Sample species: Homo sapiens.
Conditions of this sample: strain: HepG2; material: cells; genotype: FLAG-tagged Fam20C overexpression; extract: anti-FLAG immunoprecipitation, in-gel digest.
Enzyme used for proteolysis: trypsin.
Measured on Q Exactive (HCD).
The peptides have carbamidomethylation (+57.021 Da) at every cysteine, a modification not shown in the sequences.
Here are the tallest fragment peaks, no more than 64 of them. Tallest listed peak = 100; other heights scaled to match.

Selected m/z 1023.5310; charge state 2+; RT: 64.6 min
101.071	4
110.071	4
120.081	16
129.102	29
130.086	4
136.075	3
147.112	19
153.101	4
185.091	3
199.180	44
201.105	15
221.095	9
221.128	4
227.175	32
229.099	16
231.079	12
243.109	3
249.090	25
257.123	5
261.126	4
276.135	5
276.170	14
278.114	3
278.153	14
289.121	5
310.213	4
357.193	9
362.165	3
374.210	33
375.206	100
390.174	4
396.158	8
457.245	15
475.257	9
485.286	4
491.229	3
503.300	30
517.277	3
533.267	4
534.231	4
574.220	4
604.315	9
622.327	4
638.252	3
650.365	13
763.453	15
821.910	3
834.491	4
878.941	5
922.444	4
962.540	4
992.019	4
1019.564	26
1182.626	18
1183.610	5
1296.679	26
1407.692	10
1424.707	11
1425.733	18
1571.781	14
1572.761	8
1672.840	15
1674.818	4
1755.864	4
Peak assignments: 101.071: Q immonium | 120.081: F immonium | 129.102: y_1-H2O | 130.086: y_1-NH3 | 136.075: Y immonium | 147.112: y_1 | 199.180: a_2 | 201.105: int. PM-CO | 221.095: int. M(ox)T-CO | 227.175: b_2 | 229.099: int. PM | 231.079: int. M(ox)T-H2O | 243.109: int. QN | 249.090: int. M(ox)T | 257.123: int. GQA | 261.126: y_2-NH3 | 276.135: int. FQ | 276.170: int. FK | 278.114: int. NY | 278.153: y_2 | 310.213: b_3-CH4SO | 357.193: y_3-H2O | 374.210: b_3 | 375.206: y_3 | 390.174: int. FQN | 396.158: int. M(ox)TF | 457.245: b_4-H2O | 475.257: b_4 | 485.286: y_4-H2O | 503.300: y_4 | 604.315: b_5-H2O | 622.327: b_5 | 650.365: y_5 | 763.453: y_6 | 834.491: y_7 | 962.540: y_8 | 1019.564: y_9 | 1182.626: y_10 | 1296.679: y_11 | 1407.692: y_12-NH3 | 1424.707: y_12 | 1571.781: y_13 | 1672.840: y_14
Top candidate: LIM(ox)TFQNYGQALFKPMK, probability 0.99
PTMs: oxidation on M3; Chemical formula: C95H148N22O24S2; Calculated monoisotopic mass: 2045.0478 Da; Intensity explained: 87%; Bonds covered: 15 of 16; Protein: Extracellular serine/threonine protein kinase FAM20C (FAM20C, Q8IXL6); Residues: 272-288; Neutral mass: 2045.047 Da; Stretches of unproven order: none